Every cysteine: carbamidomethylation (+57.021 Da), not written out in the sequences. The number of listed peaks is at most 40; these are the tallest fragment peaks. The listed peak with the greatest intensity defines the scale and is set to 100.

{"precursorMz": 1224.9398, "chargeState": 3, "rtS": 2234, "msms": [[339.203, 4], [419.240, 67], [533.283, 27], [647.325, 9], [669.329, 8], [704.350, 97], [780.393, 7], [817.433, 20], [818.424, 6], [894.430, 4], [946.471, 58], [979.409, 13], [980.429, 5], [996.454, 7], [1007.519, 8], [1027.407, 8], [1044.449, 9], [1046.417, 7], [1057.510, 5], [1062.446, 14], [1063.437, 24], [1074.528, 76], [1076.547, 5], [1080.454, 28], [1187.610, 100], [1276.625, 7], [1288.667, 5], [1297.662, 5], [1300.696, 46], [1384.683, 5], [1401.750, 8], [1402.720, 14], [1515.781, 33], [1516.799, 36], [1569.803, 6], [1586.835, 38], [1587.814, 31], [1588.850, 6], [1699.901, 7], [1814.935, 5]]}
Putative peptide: TSTADFNNQTPQINQAQNLANTLIQELGNNPFR (fairly confident, 90%)
PTMs: none
Formula: C156H246N48O55
Calculated monoisotopic mass: 3671.7928 Da
Matched intensity: 90%
Bond coverage: 15 of 32
Protein match: Outer membrane protein (EC547_00210, A0AB37V146)
Location: 417-449
Protein's organism: Helicobacter pylori
Annotation: [(339.203, "internal PQI"), (419.240, "y3"), (533.283, "y4"), (647.325, "y5"), (704.350, "y6"), (817.433, "y7"), (818.424, "y7 M+1"), (946.471, "y8"), (979.409, "b9"), (980.429, "b9 M+1"), (1057.510, "y9-NH3"), (1062.446, "b10-H2O"), (1063.437, "b10-NH3"), (1074.528, "y9"), (1080.454, "b10"), (1187.610, "y10"), (1288.667, "y23-NH3^2+"), (1300.696, "y11"), (1401.750, "y12"), (1402.720, "y25-H2O^2+"), (1515.781, "y13"), (1516.799, "y13 M+1"), (1569.803, "y14-NH3"), (1586.835, "y14"), (1587.814, "y14 M+1"), (1699.901, "y15")]

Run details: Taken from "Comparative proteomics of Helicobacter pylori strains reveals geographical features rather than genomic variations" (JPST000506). Conditions of this sample: organism: Helicobacter pylori. enzyme=trypsin.